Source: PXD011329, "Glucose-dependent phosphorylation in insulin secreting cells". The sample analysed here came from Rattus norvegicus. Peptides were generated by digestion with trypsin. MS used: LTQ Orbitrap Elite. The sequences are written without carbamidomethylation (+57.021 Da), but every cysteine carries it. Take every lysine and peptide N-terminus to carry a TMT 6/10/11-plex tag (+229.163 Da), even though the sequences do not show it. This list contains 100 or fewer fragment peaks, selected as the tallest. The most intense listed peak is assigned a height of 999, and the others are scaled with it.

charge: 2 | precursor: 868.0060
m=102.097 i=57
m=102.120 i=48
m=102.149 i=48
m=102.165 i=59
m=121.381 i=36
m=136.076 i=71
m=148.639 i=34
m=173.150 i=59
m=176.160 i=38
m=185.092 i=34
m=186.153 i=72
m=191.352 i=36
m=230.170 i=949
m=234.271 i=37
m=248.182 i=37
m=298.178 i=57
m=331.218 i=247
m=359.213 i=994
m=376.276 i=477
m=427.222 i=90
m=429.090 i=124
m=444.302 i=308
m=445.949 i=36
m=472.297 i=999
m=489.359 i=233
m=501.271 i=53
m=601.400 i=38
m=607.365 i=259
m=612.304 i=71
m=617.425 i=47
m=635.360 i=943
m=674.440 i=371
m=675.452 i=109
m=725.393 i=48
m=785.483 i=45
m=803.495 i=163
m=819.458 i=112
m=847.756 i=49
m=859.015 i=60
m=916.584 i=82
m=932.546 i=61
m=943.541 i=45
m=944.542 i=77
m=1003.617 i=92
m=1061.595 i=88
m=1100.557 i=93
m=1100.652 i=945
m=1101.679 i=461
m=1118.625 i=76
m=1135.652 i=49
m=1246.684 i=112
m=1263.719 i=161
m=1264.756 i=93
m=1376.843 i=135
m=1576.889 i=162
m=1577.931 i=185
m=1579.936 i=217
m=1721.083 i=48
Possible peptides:
1. ELYPSLEGQLK | very high, 99%
Modifications: only the fixed ones; Theoretical neutral mass: 1733.9969 Da; Explained intensity: 74%; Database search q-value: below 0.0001; Order not fixed by the main ion series: none
Explained peaks: Y immonium 136.08; internal PS 185.09; intact tag 230.17; internal PSL 298.18; a1 331.22; b1 359.21; y1 376.28; internal PSLE 427.22; a2 444.30; b2 472.30; y2 489.36; a3 607.37; internal PSLEGQ 612.30; y3 617.43; b3 635.36; y4 674.44; y5-H2O 785.48; y5 803.50; b5 819.46; p-H2O++ 859.02; y6 916.58; b6 932.55; y7 1003.62; y8 1100.65; y9-NH3 1246.68; y9 1263.72